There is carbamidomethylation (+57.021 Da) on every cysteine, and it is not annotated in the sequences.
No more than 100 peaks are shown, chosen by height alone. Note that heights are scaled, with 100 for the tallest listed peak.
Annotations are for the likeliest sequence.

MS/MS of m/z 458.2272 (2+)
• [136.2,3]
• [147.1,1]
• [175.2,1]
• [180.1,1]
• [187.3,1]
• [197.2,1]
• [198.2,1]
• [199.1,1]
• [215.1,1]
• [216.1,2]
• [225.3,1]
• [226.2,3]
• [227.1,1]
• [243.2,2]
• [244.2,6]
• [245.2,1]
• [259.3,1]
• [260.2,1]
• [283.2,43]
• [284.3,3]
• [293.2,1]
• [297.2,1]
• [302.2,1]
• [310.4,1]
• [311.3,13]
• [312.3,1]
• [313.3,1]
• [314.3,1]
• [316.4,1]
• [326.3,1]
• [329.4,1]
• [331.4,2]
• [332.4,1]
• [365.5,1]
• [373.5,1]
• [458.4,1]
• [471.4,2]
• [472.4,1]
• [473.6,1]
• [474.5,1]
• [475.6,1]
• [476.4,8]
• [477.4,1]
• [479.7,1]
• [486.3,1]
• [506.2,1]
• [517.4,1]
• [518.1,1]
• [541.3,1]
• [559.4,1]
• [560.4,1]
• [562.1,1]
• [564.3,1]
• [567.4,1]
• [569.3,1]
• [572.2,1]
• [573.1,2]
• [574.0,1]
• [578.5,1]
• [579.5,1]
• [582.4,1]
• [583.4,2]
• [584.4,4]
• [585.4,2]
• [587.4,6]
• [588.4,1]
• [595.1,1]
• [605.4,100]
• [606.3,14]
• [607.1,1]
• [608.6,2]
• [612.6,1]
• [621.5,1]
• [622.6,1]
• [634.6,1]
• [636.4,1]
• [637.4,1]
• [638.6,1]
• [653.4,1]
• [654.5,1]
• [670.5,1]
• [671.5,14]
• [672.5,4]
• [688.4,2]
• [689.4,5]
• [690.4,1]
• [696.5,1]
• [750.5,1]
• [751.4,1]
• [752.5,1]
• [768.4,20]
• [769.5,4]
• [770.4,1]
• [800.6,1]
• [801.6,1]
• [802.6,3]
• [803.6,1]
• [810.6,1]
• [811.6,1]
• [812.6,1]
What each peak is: 136.2 (imm. Y), 283.2 (a2), 311.3 (b2), 476.4 (y4), 477.4 (y4 13C), 587.4 (y5-H2O), 588.4 (y5-H2O 13C), 605.4 (y5), 606.3 (y5 13C), 768.4 (y6), 769.5 (b6), 770.4 (b6 13C)
Assignment: FYEESLK (99%)
Modifications: none
Elemental formula: C43H62N8O14
Calculated mass: 914.4385 Da
Share of listed intensity explained: 66%
Bonds covered: 4 of 6
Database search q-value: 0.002
Protein's organism: Bdellovibrio bacteriovorus
Precursor neutral mass: 914.440 Da
Residues whose order the peaks leave open: E4-L6

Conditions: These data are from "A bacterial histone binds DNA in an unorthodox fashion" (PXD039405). Sample conditions: organism: Bdellovibrio bacteriovorus; material: cells; extract: sucrose gradient top fraction (soluble cytosolic proteins); method: LTQ Orbitrap Velos, CID, 120 min stepped gradient. Proteolysis: trypsin. Ions fragmented via CID. Low-resolution MS/MS; allow 0.5 m/z on fragment masses.